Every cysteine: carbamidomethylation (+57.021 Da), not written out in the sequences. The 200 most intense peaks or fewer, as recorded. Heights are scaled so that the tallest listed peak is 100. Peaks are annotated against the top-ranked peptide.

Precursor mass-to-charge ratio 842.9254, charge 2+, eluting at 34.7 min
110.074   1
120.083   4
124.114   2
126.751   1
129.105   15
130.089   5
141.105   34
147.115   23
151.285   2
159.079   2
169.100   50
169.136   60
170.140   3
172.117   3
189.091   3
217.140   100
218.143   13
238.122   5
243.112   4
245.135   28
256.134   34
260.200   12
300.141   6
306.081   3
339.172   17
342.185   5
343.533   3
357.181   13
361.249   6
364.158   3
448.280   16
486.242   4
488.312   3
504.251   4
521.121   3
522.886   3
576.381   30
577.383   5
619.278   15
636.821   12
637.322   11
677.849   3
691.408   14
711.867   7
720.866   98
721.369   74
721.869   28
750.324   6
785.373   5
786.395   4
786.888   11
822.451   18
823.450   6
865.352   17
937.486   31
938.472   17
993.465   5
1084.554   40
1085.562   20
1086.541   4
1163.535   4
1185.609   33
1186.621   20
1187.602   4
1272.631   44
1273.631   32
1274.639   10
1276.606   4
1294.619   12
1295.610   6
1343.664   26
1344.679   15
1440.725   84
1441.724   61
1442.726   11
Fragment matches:
m/z 120.08: immonium F
m/z 141.11: internal PA-CO
m/z 159.08: internal AS
m/z 169.10: internal PA
m/z 189.09: y2-H2O+
m/z 217.14: a2+
m/z 218.14: a2+ M+1
m/z 238.12: internal PAS-H2O
m/z 245.14: b2+
m/z 256.13: internal PAS
m/z 300.14: internal MPA
m/z 357.18: internal PAST
m/z 364.16: internal TFD
m/z 448.28: y4+
m/z 504.25: internal PASTF
m/z 576.38: y5+
m/z 577.38: y5+ M+1
m/z 619.28: internal PASTFD
m/z 636.82: y11++
m/z 637.32: y11++ M+1
m/z 691.41: y6+
m/z 711.87: y13-H2O++
m/z 720.87: y13++
m/z 721.37: y13++ M+1
m/z 721.87: y13++ M+2
m/z 786.40: y14++
m/z 822.45: y7+
m/z 823.45: y7+ M+1
m/z 937.49: y8+
m/z 1084.55: y9+
m/z 1085.56: y9+ M+1
m/z 1185.61: y10+
m/z 1186.62: y10+ M+1
m/z 1272.63: y11+
m/z 1273.63: y11+ M+1
m/z 1274.64: y11+ M+2
m/z 1343.66: y12+
m/z 1440.73: y13+
m/z 1441.72: y13+ M+1
m/z 1442.73: y13+ M+2
Possible sequences: {"IMPASTFDMDKLKST": 0.99}
Formula: C73H121N17O24S2; Calculated mass: 1683.8212 Da; Precursor mass error: +8.9 ppm; Intensity explained: 78%; Cleavages seen: 11 of 14; Precursor neutral mass: 1683.836 Da

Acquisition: This one is from Homo sapiens. Fragmentation used: HCD.